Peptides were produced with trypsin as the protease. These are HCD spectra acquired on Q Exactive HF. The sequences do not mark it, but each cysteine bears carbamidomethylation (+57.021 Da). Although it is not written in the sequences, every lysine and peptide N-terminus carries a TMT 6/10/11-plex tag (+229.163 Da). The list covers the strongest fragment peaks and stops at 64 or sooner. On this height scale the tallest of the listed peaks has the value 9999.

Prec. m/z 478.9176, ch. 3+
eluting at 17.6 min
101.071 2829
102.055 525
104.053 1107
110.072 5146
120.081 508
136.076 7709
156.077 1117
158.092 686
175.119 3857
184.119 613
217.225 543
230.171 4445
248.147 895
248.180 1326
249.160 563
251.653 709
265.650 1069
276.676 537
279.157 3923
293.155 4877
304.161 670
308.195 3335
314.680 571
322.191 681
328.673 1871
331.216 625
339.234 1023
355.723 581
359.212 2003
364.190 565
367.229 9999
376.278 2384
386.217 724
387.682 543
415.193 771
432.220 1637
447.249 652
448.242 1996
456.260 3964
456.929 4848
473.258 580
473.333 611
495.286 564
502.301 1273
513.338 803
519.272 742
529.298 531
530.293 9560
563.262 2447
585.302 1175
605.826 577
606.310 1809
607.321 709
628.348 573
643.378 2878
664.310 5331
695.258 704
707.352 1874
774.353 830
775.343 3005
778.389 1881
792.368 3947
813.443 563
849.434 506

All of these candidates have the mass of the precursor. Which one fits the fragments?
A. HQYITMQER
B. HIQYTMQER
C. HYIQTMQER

Answer C: HYIQTMQER. Matches among the b and y ions: 10 for A, 8 for B and 13 for C.

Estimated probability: 99%
Peak identities:
- b1, 367.229
- b2, 530.293
- immonium Y, 136.076
- y5, 664.310
- immonium H, 110.072
- intact tag, 230.171
- y6, 792.368
- y1, 175.119
- y6-NH3, 775.343
- b3, 643.378
- immonium Q, 101.071
- y4, 563.262
- y3, 432.220
- a2, 502.301
- immonium M, 104.053
- b2^2+, 265.650
- a1, 339.234
- y6-H2O, 774.353
- y3-NH3, 415.193
- b4^2+, 386.217
- y1-NH3, 158.092
- b3^2+, 322.191
- y2, 304.161
- b1^2+, 184.119
- y6-H2O^2+, 387.682
- immonium E, 102.055